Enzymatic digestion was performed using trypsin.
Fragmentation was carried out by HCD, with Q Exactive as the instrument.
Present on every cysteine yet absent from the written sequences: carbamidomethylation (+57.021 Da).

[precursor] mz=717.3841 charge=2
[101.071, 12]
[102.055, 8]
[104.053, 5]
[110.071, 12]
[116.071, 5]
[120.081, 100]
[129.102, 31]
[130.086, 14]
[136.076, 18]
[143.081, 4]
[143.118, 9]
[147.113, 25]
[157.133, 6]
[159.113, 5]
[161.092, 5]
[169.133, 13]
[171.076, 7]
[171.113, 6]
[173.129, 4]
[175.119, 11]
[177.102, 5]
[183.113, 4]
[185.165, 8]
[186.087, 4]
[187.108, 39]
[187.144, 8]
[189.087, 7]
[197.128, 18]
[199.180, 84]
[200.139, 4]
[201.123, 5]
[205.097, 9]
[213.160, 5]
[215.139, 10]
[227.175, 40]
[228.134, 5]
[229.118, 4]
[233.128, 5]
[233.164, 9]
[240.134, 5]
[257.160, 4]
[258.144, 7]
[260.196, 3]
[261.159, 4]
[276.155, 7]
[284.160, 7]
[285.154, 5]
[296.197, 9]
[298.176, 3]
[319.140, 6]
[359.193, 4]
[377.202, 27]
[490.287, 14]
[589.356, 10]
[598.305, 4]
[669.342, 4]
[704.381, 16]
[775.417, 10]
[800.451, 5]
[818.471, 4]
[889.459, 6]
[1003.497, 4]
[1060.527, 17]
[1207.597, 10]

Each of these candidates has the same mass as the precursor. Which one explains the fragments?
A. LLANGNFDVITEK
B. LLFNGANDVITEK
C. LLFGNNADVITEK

The answer is C. Series b and y, matched ions: 8 for A, 10 for B and 12 for C.

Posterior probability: 99%
Fragment annotation: 102.055 immonium E, 120.081 immonium F, 129.102 y1-H2O, 130.086 y1-NH3, 147.113 y1, 177.102 FG-CO internal, 185.165 VI-CO internal, 186.087 NA internal, 187.144 IT-CO internal, 197.128 IT-H2O internal, 199.180 a2, 205.097 FG internal, 213.160 VI internal, 215.139 IT internal, 227.175 b2, 233.164 LF-CO internal, 258.144 y2-H2O, 261.159 LF internal, 276.155 y2, 319.140 FGN internal, 359.193 y3-H2O, 377.202 y3, 490.287 y4, 589.356 y5, 704.381 y6, 775.417 y7, 889.459 y8, 1003.497 y9, 1060.527 y10, 1207.597 y11